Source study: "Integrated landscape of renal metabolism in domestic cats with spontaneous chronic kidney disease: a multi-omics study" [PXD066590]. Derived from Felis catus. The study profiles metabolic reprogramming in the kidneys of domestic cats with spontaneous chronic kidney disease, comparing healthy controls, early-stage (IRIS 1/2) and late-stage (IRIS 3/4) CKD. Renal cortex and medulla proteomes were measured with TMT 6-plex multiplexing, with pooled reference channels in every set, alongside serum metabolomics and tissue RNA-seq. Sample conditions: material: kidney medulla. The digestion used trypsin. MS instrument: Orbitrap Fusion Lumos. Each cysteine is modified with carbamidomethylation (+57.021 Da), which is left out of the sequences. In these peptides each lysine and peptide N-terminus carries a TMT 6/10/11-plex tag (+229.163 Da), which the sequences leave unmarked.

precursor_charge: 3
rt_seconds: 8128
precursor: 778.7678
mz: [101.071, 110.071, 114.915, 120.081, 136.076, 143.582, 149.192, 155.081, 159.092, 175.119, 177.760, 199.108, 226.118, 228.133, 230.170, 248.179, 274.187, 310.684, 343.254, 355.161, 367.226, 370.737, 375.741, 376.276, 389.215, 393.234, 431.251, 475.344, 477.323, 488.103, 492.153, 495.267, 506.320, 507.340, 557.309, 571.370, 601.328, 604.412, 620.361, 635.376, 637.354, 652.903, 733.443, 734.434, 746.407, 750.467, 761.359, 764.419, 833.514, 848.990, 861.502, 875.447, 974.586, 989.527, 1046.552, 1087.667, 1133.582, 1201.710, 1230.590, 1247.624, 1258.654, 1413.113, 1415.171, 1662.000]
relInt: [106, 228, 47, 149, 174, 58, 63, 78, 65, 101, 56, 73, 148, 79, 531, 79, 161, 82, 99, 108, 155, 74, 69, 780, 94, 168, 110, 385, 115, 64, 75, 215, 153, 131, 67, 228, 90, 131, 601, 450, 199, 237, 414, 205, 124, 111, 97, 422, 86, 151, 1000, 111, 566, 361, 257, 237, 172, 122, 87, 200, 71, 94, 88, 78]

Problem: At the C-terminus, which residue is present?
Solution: Lysine, i.e. K.

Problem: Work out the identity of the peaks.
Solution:
376.276 → y1 +K
475.344 → y2 +V
635.376 → y3 +C
764.419 → y4 +E
989.527 → y6 +PQ
495.267 → y6^2
1046.552 → y7 +G
1133.582 → y8 +S
1247.624 → y9 +N
393.234 → b1 +Y
506.320 → b2 +I
620.361 → b3 +N
733.443 → b4 +L
861.502 → b5 +Q
974.586 → b6 +L
1087.667 → b7 +L
1201.710 → b8 +N
746.407 → y4-H2O
875.447 → y5-NH3
1230.590 → y9-NH3
155.081 → internal-GP
226.118 → internal-PQ
228.133 → internal-IN
355.161 → internal-PQE
101.071 → imm(Q)
136.076 → imm(Y)
230.170 → tag ion

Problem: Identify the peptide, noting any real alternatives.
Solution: YINLQLLNSGPQECVK
P(correct): 0.99

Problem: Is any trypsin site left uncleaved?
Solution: Missed cleavages: none.

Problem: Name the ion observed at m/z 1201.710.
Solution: It is b8 at m/z 1201.710: the first 8 residues (YINLQLLN), charge 1+.

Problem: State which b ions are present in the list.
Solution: b1, b2, b3, b4, b5, b6, b7 and b8.